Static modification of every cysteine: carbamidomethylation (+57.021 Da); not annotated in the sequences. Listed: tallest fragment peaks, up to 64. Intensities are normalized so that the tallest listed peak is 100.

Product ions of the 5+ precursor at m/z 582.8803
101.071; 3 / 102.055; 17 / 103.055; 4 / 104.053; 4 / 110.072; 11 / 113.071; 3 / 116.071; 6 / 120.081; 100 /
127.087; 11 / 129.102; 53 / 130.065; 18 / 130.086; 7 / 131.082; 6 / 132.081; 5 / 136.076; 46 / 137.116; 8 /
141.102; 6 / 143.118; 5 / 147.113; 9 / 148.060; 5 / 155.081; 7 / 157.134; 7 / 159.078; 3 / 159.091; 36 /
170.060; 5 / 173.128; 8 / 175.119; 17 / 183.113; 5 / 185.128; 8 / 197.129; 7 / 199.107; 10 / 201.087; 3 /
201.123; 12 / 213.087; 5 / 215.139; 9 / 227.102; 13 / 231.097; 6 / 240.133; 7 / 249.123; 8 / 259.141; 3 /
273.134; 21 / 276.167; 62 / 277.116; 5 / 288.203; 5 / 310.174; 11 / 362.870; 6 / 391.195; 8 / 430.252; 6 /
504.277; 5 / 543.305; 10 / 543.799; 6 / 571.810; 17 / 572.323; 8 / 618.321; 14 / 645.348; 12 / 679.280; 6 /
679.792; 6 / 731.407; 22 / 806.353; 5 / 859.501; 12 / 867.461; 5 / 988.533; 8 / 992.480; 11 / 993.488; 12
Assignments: y1 at 175.119 | y2 at 276.167 | y3 at 391.195 | y4 at 504.277 | y5 at 618.321 | y6 at 731.407 | y7 at 859.501 | y7++ at 430.252 | y8 at 988.533 | y9++ at 543.305 | y10++ at 571.810 | y11++ at 645.348 | b10++ at 679.280 | y2-NH3 at 259.141 | a2 at 273.134 | int(GP-CO) at 127.087 | int(GP) at 155.081 | int(PE-CO) at 199.107 | int(PE) at 227.102 | int(TF) at 249.123 | Imm-E at 102.055 | Imm-M at 104.053 | Imm-H at 110.072 | Imm-F at 120.081 | Imm-Y at 136.076 | Imm-W at 159.091
Call: NWDDM[Oxidation]KHLWDYTFGPEKLNIDTR, probability 98%
Monoisotopic mass: 2909.3443 Da
Precursor mass error: +7.2 ppm
Explained intensity: 62%
Bond coverage: 12 of 22
Protein's organism: Homo sapiens
Neutral mass: 2909.365 Da
Order not shown by the fragments: N1-D10, Y11-T12

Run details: Sample from Homo sapiens. Sample conditions: material: breast tumour tissue (FFPE) spiked with super-SILAC mix. Digested with trypsin. Note that fragmentation was by HCD.